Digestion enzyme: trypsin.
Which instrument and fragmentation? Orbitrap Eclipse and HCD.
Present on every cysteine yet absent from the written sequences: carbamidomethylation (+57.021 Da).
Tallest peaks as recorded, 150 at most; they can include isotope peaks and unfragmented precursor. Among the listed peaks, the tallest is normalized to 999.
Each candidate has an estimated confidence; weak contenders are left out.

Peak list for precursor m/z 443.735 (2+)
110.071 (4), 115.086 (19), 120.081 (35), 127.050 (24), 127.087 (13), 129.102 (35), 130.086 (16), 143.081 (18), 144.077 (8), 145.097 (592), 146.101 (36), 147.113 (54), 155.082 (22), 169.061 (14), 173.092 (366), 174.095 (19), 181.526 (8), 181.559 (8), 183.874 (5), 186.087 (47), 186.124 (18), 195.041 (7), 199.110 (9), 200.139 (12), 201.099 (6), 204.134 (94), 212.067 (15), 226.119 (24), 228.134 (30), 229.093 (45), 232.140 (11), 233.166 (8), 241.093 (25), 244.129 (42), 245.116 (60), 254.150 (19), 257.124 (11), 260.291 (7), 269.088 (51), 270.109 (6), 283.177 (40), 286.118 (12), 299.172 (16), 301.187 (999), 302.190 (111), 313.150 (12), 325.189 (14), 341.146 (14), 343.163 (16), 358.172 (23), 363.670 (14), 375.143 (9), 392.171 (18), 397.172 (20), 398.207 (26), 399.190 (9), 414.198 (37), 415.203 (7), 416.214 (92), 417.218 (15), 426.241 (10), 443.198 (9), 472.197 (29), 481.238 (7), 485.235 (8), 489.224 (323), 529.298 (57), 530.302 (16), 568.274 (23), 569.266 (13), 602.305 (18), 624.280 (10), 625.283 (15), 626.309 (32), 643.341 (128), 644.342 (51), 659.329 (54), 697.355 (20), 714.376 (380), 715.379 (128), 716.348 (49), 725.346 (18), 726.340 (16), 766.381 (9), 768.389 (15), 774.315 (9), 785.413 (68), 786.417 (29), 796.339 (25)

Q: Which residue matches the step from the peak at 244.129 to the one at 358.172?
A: They sit 114.043 apart, and that matches asparagine (N) (residue mass 114.043).

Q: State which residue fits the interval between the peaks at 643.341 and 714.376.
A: The residue matching the gap of 71.035 is alanine (A), residue mass 71.037.

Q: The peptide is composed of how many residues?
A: 9 amino acid residues.

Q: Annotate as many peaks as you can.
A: y_1 +K = 147.113, y_2 +G = 204.134, y_3 +P = 301.187, y_4 +D = 416.214, y_5 +L = 529.298, y_6 +N = 643.341, y_7 +A = 714.376, y_8 +A = 785.413, b_2 +TA = 173.092, b_3 +A = 244.129, b_4 +N = 358.172, y_1-H2O = 129.102, y_1-NH3 = 130.086, y_2-H2O = 186.124, y_3-H2O = 283.177, y_4-H2O = 398.207, y_4-NH3 = 399.190, y_6-NH3 = 626.309, y_7-NH3 = 697.355, y_8-NH3 = 768.389, b_2-H2O = 155.082, b_3-H2O = 226.119, b_4-NH3 = 341.146, b_6-H2O = 568.274, a_2 = 145.097, internal AA-CO = 115.086, internal AA = 143.081, internal AN = 186.087, internal NL-CO = 200.139, internal NL = 228.134, internal AAN = 257.124, internal DPG = 270.109, internal ANL = 299.172, internal NLD = 343.163, internal ANLD = 414.198, a_2 iso1 = 146.101, b_2 iso1 = 174.095, y_3 iso1 = 302.190, internal ANLD iso1 = 415.203, y_4 iso1 = 417.218, y_5 iso1 = 530.302, y_6 iso1 = 644.342, y_7 iso1 = 715.379, y_8 iso1 = 786.417

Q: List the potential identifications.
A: TAANLDPGK [99%]

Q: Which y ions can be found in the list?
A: y1, y2, y3, y4, y5, y6, y7 and y8.